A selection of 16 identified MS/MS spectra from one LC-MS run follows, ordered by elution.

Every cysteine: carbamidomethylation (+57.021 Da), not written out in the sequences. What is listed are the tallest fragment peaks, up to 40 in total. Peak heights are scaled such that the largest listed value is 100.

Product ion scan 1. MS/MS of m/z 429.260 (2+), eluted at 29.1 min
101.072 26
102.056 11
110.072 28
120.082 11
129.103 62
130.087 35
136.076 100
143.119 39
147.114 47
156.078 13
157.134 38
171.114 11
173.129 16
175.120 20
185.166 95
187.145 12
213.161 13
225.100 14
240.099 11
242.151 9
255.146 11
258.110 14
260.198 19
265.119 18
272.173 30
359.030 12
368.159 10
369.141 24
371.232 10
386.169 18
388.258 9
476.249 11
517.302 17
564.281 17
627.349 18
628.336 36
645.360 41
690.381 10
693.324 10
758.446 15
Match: VIQEQLK 0.99
Matched peaks: imm Q 101.07, imm E 102.06, y1-H2O+ 129.10, y1-NH3+ 130.09, y1+ 147.11, a2+ 185.17, b2+ 213.16, y2+ 260.20, internal QEQ-H2O 368.16, y3-NH3+ 371.23, internal QEQ 386.17, y3+ 388.26, y4+ 517.30, y5-H2O+ 627.35, y5-NH3+ 628.34, y5+ 645.36, y6+ 758.45

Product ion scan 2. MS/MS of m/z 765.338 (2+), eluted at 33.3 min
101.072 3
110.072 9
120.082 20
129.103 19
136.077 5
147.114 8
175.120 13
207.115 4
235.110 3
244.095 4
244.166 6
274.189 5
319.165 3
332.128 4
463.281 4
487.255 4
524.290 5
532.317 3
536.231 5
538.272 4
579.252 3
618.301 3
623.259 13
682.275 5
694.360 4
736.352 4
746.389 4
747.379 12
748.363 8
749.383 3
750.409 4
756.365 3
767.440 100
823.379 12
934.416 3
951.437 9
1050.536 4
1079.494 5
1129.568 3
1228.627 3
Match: FSDTQQSISSNCR 0.99
Matched peaks: imm Q 101.07, imm F 120.08, y1+ 175.12, a2+ 207.12, b2+ 235.11, b3-H2O+ 332.13, y4+ 536.23, b5+ 579.25, y5+ 623.26, y6+ 736.35, y7+ 823.38, y8-NH3+ 934.42, y8+ 951.44, y9+ 1079.49

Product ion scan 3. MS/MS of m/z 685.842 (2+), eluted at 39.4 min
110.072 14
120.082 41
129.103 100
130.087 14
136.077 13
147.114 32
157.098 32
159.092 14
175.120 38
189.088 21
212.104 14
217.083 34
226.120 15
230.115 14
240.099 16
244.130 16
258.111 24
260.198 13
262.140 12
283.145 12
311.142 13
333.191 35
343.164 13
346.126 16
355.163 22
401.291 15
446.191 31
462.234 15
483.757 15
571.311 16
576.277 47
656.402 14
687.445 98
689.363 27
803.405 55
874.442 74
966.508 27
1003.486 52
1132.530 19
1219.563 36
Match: QEFPNASHAELK 0.90
Matched peaks: imm H 110.07, imm F 120.08, y1-H2O+ 129.10, y1-NH3+ 130.09, y1+ 147.11, a2+ 230.12, b2-H2O+ 240.10, b2+ 258.11, y2+ 260.20, y9++ 483.76, y9+ 966.51

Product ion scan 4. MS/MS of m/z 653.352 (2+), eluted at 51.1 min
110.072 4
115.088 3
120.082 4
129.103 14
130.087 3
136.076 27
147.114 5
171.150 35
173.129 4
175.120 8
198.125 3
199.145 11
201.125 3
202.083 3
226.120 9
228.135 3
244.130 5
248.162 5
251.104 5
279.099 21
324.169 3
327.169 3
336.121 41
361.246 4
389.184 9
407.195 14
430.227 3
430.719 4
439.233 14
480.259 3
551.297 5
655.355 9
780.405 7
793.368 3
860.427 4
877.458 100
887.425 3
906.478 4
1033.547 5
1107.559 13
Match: VVSNDDTTLLTK 0.90
Matched peaks: y1-H2O+ 129.10, y1-NH3+ 130.09, y1+ 147.11, a2+ 171.15, b2+ 199.15, y2+ 248.16, y3+ 361.25, y8+ 906.48, y10+ 1107.56

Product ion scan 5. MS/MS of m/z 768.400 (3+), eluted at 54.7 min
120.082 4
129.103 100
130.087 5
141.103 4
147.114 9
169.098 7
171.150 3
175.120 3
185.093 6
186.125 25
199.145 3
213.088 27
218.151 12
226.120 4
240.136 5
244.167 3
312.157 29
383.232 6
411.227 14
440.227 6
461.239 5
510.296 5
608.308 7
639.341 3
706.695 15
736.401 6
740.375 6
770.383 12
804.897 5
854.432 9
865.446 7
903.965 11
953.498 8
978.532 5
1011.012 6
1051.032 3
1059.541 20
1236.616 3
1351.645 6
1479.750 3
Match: GKPDVVVEKDEEIEKFNEAK 0.99
Matched peaks: imm F 120.08, y1-H2O+ 129.10, y1-NH3+ 130.09, y1+ 147.11, b2-NH3+ 169.10, internal VV-CO 171.15, internal PD-CO 185.09, b2+ 186.13, internal VV 199.15, internal PD 213.09, y2+ 218.15, b5-H2O++ 240.14, internal PDV 312.16, internal PDVV 411.23, y4+ 461.24, internal PDVVV 510.30, y5+ 608.31, internal PDVVVE 639.34, y18+++ 706.70, y6+ 736.40, y12++ 740.38, y13++ 804.90, y14++ 854.43, y7+ 865.45, y15++ 903.97, y16++ 953.50, y8+ 978.53, y17++ 1011.01, y18-NH3++ 1051.03, y18++ 1059.54, y10+ 1236.62, y11+ 1351.65, y12+ 1479.75

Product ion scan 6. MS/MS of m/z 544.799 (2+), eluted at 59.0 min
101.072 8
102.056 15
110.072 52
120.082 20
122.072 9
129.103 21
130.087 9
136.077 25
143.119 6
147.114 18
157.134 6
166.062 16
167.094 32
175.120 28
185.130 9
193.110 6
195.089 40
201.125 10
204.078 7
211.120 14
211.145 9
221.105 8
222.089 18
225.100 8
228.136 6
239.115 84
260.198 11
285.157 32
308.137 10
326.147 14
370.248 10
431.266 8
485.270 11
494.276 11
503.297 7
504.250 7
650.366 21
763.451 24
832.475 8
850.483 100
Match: THSIFNLTR 0.99
Matched peaks: imm H 110.07, imm F 120.08, y1+ 175.12, internal SI 201.13, a2+ 211.12, b2-H2O+ 221.11, internal HS 225.10, internal NL 228.14, b2+ 239.12, b3-H2O+ 308.14, b3+ 326.15, y8-H2O++ 485.27, y8++ 494.28, y4+ 503.30, y5+ 650.37, y6+ 763.45, y7-H2O+ 832.48, y7+ 850.48

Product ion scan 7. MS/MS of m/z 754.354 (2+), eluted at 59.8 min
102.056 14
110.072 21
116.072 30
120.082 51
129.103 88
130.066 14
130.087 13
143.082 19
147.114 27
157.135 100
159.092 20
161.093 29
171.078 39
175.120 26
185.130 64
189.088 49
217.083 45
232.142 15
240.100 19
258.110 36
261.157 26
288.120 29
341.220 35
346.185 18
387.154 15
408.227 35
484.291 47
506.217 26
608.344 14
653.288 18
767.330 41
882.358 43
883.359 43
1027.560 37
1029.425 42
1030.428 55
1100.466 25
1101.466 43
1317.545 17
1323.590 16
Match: AIAGNDDNESIFNK 0.90
Matched peaks: imm E 102.06, imm F 120.08, y1-H2O+ 129.10, y1-NH3+ 130.09, y1+ 147.11, a2+ 157.14, b2+ 185.13, y2+ 261.16, y3+ 408.23, y5+ 608.34, y12-H2O++ 653.29, b9-H2O+ 882.36, b9-H2O+ M+1 883.36, y12+ 1323.59

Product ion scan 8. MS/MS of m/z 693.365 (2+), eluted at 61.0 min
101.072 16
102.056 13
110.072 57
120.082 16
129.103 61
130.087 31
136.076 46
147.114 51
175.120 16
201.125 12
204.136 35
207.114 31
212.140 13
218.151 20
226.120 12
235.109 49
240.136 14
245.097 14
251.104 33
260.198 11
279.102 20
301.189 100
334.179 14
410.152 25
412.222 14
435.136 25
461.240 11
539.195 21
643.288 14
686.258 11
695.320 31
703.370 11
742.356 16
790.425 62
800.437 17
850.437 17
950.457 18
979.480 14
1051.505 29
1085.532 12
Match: DYLNHVTIEPGK 0.90
Matched peaks: imm E 102.06, imm H 110.07, y1-H2O+ 129.10, y1-NH3+ 130.09, imm Y 136.08, y1+ 147.11, internal VT 201.13, y2+ 204.14, a2+ 251.10, b2+ 279.10, y3+ 301.19, y4-H2O+ 412.22, b5+ 643.29, b6+ 742.36, b9+ 1085.53
Probable second peptide in the scan: YAVTCPGQGLYR/2 at m/z 692.84, with y1+ 175.12, b2+ 235.11, b3+ 334.18, y7+ 790.43, y8+ 950.46, y9+ 1051.51

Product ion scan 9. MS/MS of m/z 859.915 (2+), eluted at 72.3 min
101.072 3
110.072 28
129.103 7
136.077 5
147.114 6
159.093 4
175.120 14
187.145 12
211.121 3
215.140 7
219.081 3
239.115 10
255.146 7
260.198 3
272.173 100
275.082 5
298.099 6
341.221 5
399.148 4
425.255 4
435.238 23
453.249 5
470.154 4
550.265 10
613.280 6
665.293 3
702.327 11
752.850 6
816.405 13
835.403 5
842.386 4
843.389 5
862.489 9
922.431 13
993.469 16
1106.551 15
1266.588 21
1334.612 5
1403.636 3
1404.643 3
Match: TLTHCLASGLDDYPR 0.99
Matched peaks: imm H 110.07, imm Y 136.08, y1+ 175.12, a2+ 187.15, internal TH-CO 211.12, b2+ 215.14, internal TH 239.12, y2-NH3+ 255.15, y2+ 272.17, internal HC 298.10, internal THC 399.15, a4+ 425.26, y3+ 435.24, b4+ 453.25, y4+ 550.27, b5+ 613.28, y5+ 665.29, y12++ 702.33, y13++ 752.85, y7+ 835.40, y8+ 922.43, y9+ 993.47, y10+ 1106.55, y11+ 1266.59, y12+ 1403.64, y12+ M+1 1404.64

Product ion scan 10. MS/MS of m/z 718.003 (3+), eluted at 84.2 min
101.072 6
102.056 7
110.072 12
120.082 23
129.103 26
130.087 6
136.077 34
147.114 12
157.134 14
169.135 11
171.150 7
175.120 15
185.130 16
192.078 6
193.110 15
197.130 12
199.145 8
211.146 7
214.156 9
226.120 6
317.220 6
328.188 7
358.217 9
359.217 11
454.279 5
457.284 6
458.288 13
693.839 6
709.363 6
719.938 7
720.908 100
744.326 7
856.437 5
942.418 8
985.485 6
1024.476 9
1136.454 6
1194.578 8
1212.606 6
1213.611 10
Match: QCKPVFEDYEECLHGLK 0.90
Matched peaks: a1+ 101.07, imm E 102.06, imm H 110.07, imm F 120.08, y1-H2O+ 129.10, y1-NH3+ 130.09, imm Y 136.08, y1+ 147.11, y3+ 317.22, y4+ 454.28, y7+ 856.44, y8+ 985.49

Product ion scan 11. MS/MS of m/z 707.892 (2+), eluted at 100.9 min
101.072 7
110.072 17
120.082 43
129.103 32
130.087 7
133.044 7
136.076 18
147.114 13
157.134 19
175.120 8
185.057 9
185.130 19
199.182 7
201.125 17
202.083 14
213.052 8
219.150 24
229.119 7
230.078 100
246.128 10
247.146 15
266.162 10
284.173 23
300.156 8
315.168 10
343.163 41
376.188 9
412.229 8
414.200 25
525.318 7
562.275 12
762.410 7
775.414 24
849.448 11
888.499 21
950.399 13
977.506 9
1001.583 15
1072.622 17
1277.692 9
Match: DNIALISYLQHK 0.99
Matched peaks: imm Q 101.07, imm H 110.07, y1-H2O+ 129.10, y1-NH3+ 130.09, imm Y 136.08, y1+ 147.11, internal IA-CO 157.13, internal IA 185.13, internal IS 201.13, a2+ 202.08, b2-NH3+ 213.05, b2+ 230.08, y2-H2O+ 266.16, y2+ 284.17, a3+ 315.17, b3+ 343.16, y3+ 412.23, b4+ 414.20, y4+ 525.32, y6+ 775.41, y7+ 888.50, y8+ 1001.58, y9+ 1072.62

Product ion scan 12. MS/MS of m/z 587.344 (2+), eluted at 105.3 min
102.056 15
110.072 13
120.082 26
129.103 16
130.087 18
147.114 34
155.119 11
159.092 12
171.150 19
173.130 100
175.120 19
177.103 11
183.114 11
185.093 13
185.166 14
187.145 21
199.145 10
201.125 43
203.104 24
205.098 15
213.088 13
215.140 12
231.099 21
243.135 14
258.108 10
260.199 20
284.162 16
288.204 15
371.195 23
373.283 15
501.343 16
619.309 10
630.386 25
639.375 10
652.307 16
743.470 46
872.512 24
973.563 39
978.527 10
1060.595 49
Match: ISTELEQLLK 0.99
Matched peaks: imm E 102.06, y1-H2O+ 129.10, y1-NH3+ 130.09, y1+ 147.11, a2+ 173.13, b2-H2O+ 183.11, b2+ 201.13, internal TE-CO 203.10, internal TE-H2O 213.09, internal EL-CO 215.14, internal TE 231.10, internal EL 243.14, internal EQ 258.11, y2+ 260.20, b3-H2O+ 284.16, internal LEQ 371.20, y3+ 373.28, y4+ 501.34, y5+ 630.39, y6+ 743.47, y7+ 872.51, y8+ 973.56, y9+ 1060.60

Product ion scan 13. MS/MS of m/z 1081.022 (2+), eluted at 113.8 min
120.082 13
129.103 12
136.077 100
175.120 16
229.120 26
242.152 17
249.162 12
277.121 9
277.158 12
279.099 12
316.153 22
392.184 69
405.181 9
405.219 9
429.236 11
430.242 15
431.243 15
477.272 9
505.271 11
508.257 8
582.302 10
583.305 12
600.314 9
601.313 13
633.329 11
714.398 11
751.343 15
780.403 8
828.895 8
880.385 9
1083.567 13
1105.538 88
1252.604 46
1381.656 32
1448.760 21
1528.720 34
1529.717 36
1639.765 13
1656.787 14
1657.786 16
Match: IDYLQFEFPKENEMTTR 0.99
Matched peaks: imm F 120.08, imm Y 136.08, y1+ 175.12, b2+ 229.12, internal LQ 242.15, internal YL-CO 249.16, internal FE 277.12, internal YL 277.16, internal DY 279.10, b3+ 392.18, internal QFE 405.18, internal YLQ 405.22, a4+ 477.27, b4+ 505.27, y4+ 508.26, b5+ 633.33, y6+ 751.34, b6+ 780.40, y13++ 828.90, y7+ 880.39, y9+ 1105.54, y10+ 1252.60, y11+ 1381.66, y12+ 1528.72, y12+ M+1 1529.72, y13-NH3+ 1639.77, y13+ 1656.79, y13+ M+1 1657.79

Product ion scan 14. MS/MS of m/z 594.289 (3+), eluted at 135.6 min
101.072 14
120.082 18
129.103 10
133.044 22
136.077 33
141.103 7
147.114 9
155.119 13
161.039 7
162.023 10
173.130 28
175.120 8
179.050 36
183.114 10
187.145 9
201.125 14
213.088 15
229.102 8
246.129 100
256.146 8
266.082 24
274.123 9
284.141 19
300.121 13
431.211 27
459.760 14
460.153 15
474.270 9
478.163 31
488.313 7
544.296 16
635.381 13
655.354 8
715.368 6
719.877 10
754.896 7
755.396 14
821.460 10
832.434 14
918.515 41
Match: TVGQTIDYILAQPDSC 0.90
Matched peaks: imm Q 101.07, imm C(cam) 133.04, imm Y 136.08, y1-H2O+ 161.04, a2+ 173.13, y1+ 179.05, b2-H2O+ 183.11, b2+ 201.13, y2+ 266.08, internal PDS 300.12, y4-H2O+ 460.15, y4+ 478.16, b7+ 715.37

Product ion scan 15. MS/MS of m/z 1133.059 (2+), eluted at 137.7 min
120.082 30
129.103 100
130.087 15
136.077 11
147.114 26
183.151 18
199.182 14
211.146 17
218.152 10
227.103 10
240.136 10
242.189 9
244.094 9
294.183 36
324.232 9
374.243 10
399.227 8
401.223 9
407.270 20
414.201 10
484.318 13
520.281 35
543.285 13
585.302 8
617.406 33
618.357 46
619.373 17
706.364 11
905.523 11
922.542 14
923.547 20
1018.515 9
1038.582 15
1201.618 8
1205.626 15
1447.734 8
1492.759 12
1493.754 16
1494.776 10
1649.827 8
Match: VANEFEQEIDNASSLPFGVAK 0.90
Matched peaks: imm F 120.08, y1-H2O+ 129.10, y1-NH3+ 130.09, y1+ 147.11, y2+ 218.15, y4+ 374.24, internal PFGV 401.22, b4+ 414.20, y6+ 618.36, y9+ 905.52, y12+ 1205.63, y14+ 1447.73

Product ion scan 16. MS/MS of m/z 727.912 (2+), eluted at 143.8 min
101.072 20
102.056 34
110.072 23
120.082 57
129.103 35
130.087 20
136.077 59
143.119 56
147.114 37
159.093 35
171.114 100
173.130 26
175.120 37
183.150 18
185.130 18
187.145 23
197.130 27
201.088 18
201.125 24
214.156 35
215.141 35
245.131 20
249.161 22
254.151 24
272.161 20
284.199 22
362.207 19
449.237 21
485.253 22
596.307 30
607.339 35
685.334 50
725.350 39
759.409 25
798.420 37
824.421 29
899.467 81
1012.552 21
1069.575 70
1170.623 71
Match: VALTGLTIAEYFR with an M+1 precursor 0.90
Matched peaks: imm E 102.06, imm F 120.08, imm Y 136.08, a2+ 143.12, b2+ 171.11, y1+ 175.12, internal AL 185.13, internal LT-CO 187.15, internal LT-H2O 197.13, internal AE 201.09, internal LT 215.14, internal LTG-H2O 254.15, internal LTG 272.16, b3+ 284.20, y3+ 485.25, y5+ 685.33, y6+ 798.42, y7+ 899.47, y8+ 1012.55, y9+ 1069.58, y10+ 1170.62
Probable second peptide in the scan: IYGLNNIQAEELVEFSSGAK/3 at m/z 728.04, with y1+ 147.11, y4+ 362.21, y5+ 449.24, y6+ 596.31, y7+ 725.35, y8+ 824.42

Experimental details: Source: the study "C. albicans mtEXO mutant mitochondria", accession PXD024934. The sample derives from Candida albicans. Conditions of this sample: material: isolated mitochondria; extract: FASP trypsin digest. Peptides were generated by digestion with trypsin. Precursors were fragmented using HCD; instrument: LTQ Orbitrap Elite.